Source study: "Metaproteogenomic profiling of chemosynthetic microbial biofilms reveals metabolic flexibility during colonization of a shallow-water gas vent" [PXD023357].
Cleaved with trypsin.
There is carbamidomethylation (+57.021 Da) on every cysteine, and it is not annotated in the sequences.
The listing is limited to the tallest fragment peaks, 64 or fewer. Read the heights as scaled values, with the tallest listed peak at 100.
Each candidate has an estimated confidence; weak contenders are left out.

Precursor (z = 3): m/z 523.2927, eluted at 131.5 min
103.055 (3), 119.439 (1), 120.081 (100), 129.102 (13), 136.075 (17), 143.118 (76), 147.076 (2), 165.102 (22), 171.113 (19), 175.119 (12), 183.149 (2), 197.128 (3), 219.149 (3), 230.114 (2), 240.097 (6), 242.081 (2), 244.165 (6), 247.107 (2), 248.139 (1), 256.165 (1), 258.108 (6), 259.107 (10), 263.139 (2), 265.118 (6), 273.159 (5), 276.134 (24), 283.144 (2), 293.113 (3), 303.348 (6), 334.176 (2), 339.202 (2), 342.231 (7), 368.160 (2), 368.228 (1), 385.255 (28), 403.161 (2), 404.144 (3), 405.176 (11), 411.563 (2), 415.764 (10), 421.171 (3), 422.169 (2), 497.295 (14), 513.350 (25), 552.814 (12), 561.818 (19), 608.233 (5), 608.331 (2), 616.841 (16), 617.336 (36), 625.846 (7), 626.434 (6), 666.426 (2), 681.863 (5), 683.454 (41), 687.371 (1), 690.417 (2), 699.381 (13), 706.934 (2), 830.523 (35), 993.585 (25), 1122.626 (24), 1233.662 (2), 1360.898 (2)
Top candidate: AVFQEYFGIKPLR, probability 99%
PTMs: none
Precursor error: +0.3 ppm
Share of listed intensity explained: 84%
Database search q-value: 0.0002
Observed mass: 1566.856 Da
Order taken from the database: A1-V2, P11-L12
Interpreted peaks:
103.055 3 ?
119.439 1 ?
120.081 100 imm. F
129.102 13 ?
136.075 17 imm. Y
143.118 76 a2
147.076 2 ?
165.102 22 ?
171.113 19 b2
175.119 12 y1
183.149 2 ?
197.128 3 ?
219.149 3 ?
230.114 2 QE-CO internal
240.097 6 QE-H2O internal
242.081 2 ?
244.165 6 ?
247.107 2 ?
248.139 1 FQ-CO internal
256.165 1 ?
258.108 6 QE internal
259.107 10 ?
263.139 2 ?
265.118 6 EY-CO internal
273.159 5 ?
276.134 24 FQ internal
283.144 2 ?
293.113 3 EY internal
303.348 6 ?
334.176 2 ?
339.202 2 ?
342.231 7 y6++
368.160 2 YFG internal
368.228 1 y3-NH3
385.255 28 y3
403.161 2 QEY-H2O internal
404.144 3 ?
405.176 11 FQE internal
411.563 2 ?
415.764 10 y7++
421.171 3 QEY internal
422.169 2 ?
497.295 14 y8++
513.350 25 y4
552.814 12 y9-H2O++
561.818 19 y9++
608.233 5 ?
608.331 2 ?
616.841 16 y10-H2O++
617.336 36 y10-NH3++
625.846 7 y10++
626.434 6 y5
666.426 2 y6-NH3
681.863 5 ?
683.454 41 y6
687.371 1 ?
690.417 2 ?
699.381 13 y11++
706.934 2 ?
830.523 35 y7
993.585 25 y8
1122.626 24 y9
1233.662 2 y10-NH3
1360.898 2 ?